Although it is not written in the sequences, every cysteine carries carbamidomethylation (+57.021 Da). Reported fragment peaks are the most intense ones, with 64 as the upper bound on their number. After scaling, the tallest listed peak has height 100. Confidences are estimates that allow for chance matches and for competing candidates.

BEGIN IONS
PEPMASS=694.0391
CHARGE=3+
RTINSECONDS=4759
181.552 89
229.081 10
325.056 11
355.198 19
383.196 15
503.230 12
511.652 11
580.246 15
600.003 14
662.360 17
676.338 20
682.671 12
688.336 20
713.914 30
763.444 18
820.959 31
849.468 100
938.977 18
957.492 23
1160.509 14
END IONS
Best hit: [Gln->pyro-Glu]-QATVGDVNTDRPGLLDLKGK (good)
Modified residues: cyclisation to pyroglutamate on the N-terminus
Elemental formula: C89H150N26O31
Monoisotopic mass: 2079.0960 Da
Explained intensity: 43%
Cleavages seen: 4 of 19
Organism: Mus musculus
Precursor neutral mass: 2079.095 Da
Fragment matches: a4 (355.198), b4 (383.196), y13++ (713.914), y14++ (763.444), y15++ (820.959), y16++ (849.468)

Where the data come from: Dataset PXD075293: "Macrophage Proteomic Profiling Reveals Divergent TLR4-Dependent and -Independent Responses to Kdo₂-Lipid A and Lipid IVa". Sample organism: Mus musculus. The sample: strain: immortalized bone-marrow-derived macrophages (iBMDM); material: cells; genotype: AOAH knockout; treatment: Pam3CSK4 priming then transfected Kdo2-lipid A (double stimulation); time: 6 h priming then 24 h transfection. Proteolysis: trypsin. Note that the data were acquired on LTQ Orbitrap Elite with HCD fragmentation.